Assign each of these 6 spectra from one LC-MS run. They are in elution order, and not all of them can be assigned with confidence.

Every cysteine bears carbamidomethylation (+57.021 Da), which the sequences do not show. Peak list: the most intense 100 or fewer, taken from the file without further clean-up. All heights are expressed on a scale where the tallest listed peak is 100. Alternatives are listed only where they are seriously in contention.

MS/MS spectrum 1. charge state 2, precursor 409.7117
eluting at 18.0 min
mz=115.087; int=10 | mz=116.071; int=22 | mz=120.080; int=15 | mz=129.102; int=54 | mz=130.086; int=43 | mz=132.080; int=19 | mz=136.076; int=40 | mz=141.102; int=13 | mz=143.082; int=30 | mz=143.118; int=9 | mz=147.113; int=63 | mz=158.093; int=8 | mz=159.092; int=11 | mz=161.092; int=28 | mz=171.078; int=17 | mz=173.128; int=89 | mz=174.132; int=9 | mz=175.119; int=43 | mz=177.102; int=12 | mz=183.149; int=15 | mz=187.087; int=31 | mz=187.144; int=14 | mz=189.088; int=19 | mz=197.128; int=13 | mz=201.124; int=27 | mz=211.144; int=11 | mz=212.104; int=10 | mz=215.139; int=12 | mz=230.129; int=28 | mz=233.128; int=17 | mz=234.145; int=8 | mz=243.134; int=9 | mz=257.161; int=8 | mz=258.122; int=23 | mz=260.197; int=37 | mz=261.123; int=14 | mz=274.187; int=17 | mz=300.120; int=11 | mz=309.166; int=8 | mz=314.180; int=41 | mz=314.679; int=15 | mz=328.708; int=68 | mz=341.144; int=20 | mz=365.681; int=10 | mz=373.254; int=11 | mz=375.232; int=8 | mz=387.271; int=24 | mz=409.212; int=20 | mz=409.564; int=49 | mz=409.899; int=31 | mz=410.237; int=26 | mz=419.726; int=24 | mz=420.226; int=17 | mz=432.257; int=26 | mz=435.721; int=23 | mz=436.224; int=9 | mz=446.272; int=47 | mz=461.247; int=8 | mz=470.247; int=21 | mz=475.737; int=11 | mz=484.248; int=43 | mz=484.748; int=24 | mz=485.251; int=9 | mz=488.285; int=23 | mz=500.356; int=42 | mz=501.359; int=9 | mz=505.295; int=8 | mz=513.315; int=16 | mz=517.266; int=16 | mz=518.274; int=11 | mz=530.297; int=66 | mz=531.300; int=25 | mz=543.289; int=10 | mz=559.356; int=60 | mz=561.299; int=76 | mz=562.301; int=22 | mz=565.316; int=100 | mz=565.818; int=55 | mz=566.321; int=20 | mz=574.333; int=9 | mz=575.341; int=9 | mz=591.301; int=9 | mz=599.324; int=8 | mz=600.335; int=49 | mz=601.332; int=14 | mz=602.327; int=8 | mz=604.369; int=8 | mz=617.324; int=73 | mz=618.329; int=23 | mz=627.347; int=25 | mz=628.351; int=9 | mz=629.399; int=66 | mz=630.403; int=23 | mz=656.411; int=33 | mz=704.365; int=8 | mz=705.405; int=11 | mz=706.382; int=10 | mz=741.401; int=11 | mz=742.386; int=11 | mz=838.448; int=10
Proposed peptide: AWELSGR
Conf.: fair, 65%
Fragment assignments:
y5 561.299
y1 175.119
a2 230.129
y4 432.257
b2 258.122
y5+i 562.301
imm(W) 159.092
y6-17^2 365.681
y5-18 543.289
y1-17 158.093

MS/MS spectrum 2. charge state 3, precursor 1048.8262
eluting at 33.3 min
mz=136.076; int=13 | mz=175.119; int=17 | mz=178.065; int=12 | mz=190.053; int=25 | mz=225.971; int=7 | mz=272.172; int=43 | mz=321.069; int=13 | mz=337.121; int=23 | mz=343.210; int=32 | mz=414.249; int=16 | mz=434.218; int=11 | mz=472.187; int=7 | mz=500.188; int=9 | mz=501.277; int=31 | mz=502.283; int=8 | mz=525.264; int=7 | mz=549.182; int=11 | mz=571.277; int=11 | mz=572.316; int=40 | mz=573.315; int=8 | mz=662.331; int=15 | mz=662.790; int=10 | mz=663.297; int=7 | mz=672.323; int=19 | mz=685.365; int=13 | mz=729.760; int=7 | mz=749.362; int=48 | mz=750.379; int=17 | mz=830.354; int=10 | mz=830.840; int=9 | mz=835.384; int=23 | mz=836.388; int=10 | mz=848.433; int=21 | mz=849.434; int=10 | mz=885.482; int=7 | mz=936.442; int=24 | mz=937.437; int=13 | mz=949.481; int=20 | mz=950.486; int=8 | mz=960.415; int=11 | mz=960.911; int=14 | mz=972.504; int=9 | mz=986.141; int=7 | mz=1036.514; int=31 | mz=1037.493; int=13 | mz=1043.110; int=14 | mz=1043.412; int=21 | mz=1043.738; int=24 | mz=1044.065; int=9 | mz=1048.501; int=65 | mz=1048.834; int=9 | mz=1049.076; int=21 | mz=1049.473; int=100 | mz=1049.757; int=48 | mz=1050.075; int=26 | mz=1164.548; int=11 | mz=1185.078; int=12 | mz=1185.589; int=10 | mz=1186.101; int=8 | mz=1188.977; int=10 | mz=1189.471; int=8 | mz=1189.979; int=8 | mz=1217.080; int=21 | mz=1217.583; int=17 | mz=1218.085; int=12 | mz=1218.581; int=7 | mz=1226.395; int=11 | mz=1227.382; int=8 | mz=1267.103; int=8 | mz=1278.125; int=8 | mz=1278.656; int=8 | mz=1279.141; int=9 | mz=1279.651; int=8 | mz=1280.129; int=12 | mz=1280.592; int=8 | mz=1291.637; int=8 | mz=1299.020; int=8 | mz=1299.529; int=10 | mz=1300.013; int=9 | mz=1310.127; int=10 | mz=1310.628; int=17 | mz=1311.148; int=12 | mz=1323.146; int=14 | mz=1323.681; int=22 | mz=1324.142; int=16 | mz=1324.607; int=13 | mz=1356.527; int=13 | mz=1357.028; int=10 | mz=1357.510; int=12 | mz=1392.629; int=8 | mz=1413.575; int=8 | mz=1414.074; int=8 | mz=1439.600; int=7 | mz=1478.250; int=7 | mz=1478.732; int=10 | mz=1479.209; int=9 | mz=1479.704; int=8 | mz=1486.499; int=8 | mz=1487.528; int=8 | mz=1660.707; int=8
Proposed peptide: unassigned

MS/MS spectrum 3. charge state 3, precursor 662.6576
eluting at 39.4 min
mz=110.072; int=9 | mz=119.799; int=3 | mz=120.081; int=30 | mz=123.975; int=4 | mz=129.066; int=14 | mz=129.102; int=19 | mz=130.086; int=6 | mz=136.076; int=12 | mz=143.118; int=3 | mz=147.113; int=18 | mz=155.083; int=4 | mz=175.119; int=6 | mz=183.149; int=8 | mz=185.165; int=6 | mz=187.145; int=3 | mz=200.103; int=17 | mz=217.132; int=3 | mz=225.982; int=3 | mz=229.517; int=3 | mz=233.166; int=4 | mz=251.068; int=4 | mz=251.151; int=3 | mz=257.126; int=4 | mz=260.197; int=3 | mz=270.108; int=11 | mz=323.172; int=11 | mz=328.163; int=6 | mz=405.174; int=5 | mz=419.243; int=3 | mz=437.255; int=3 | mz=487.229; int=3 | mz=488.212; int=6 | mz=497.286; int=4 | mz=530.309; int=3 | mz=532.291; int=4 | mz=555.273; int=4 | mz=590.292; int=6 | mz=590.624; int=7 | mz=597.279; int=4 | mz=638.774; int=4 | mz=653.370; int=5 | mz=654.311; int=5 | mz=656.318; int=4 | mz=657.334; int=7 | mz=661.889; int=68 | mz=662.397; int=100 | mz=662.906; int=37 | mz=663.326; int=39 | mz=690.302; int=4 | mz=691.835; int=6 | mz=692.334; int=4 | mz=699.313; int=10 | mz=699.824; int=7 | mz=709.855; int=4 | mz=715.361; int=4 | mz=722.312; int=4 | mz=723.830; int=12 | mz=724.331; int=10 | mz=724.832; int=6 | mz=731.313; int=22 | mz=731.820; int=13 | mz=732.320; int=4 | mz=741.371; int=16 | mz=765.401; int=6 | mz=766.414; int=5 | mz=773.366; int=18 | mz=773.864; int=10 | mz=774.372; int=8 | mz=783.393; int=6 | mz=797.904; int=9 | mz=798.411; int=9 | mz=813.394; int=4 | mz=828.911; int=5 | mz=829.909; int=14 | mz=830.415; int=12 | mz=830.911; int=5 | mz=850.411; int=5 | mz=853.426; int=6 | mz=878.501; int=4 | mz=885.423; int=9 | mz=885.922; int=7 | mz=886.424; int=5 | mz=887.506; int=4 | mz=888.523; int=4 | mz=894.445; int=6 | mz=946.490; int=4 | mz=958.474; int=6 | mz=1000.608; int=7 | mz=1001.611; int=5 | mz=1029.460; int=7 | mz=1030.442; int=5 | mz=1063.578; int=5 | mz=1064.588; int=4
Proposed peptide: unassigned

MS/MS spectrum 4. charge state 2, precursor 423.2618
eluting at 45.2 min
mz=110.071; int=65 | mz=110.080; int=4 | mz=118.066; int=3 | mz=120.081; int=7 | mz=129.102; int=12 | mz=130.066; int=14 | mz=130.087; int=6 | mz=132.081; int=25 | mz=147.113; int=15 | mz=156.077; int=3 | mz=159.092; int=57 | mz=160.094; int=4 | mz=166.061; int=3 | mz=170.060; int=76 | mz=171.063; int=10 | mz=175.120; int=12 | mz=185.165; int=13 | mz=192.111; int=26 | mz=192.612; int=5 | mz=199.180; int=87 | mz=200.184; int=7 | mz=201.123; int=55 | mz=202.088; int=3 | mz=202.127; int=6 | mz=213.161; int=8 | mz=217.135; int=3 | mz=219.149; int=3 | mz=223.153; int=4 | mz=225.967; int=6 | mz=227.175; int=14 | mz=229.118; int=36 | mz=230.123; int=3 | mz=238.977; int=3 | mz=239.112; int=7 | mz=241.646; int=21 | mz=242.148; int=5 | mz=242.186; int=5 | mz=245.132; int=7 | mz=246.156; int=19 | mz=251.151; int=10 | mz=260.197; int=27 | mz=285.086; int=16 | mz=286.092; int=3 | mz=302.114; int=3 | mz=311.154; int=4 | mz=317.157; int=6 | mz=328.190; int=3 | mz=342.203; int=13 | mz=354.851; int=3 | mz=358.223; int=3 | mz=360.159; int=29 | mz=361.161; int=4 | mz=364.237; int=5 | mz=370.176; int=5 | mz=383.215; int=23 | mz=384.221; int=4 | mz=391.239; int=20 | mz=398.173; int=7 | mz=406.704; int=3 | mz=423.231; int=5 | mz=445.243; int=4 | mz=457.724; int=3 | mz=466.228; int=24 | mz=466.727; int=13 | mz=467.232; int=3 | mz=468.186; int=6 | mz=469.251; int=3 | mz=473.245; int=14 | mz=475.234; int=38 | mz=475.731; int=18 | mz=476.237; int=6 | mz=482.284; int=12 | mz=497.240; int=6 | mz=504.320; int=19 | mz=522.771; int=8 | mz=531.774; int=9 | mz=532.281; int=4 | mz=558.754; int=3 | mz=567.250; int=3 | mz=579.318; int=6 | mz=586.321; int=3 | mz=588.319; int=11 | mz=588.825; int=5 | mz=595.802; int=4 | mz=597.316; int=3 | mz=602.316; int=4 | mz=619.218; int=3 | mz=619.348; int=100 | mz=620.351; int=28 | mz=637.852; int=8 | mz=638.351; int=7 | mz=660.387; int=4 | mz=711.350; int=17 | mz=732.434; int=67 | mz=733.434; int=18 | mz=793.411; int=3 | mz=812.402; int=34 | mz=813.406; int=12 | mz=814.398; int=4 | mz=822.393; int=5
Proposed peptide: LLDLMIK
Conf.: fair, 65%
Alternative assignments: IIDIMLK (speculative, 30%)
The I/L forms fit the peaks equally well.
Fragment assignments, assuming the first:
y5 619.348
a2 199.180
y6 732.434
DLM internal 360.159
y5+i 620.351
y2 260.197
y3 391.239
y4 504.320
y6+i 733.434
y1 147.113
LDLM internal 473.245
b2 227.175
b3 342.203
y1-18 129.102
a2+i 200.184
y1-17 130.087
y2-18 242.186
DLM internal+i 361.161

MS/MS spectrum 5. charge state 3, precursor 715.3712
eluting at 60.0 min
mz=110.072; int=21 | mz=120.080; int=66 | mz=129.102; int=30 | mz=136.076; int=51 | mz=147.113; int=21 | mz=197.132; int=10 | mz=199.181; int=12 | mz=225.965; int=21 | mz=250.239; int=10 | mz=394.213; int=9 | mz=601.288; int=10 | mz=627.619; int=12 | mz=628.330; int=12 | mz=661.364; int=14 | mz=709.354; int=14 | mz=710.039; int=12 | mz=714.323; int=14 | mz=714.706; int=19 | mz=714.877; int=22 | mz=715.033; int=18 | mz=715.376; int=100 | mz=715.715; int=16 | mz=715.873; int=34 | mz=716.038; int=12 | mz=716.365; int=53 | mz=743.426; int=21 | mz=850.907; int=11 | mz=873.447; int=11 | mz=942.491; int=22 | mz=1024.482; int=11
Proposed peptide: no peptide assigned

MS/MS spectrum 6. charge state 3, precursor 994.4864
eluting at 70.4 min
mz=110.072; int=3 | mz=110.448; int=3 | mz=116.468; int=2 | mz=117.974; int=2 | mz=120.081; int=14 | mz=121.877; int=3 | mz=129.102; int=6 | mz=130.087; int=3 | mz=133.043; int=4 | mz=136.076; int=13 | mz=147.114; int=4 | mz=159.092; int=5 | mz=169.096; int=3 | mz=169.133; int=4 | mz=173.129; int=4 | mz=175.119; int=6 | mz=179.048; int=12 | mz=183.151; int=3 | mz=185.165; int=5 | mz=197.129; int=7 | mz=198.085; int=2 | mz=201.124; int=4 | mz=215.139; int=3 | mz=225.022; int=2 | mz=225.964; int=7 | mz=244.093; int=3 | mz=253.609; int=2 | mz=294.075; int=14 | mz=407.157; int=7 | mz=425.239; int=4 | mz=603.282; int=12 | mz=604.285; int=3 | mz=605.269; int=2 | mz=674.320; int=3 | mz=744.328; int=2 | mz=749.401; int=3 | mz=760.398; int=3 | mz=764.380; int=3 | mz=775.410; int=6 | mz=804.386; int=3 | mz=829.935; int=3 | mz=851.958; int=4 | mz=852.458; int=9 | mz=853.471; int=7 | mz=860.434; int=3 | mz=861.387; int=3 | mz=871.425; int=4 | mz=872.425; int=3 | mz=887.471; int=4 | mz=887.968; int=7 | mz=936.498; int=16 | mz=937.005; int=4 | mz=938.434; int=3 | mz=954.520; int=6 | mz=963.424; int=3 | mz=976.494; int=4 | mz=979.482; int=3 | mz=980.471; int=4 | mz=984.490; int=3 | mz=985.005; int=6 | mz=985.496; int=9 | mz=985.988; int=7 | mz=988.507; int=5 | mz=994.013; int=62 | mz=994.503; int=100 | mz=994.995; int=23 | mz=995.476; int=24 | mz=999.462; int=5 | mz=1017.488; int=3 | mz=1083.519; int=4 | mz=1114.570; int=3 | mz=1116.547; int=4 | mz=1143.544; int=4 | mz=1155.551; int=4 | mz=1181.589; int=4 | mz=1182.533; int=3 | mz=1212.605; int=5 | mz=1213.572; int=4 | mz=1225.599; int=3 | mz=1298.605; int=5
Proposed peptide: not identified

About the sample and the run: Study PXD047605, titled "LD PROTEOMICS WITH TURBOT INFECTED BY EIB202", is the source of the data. The biological source of the sample is Scophthalmus maximus. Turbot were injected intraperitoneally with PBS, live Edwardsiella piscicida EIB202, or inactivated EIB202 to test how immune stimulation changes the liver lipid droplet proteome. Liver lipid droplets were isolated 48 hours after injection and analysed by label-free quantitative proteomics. Experimental condition: material: liver lipid droplets; time: 48 hours post-injection; treatment: PBS injection (control). The digesting enzyme was trypsin. How were the spectra acquired? On Q Exactive HF, using HCD.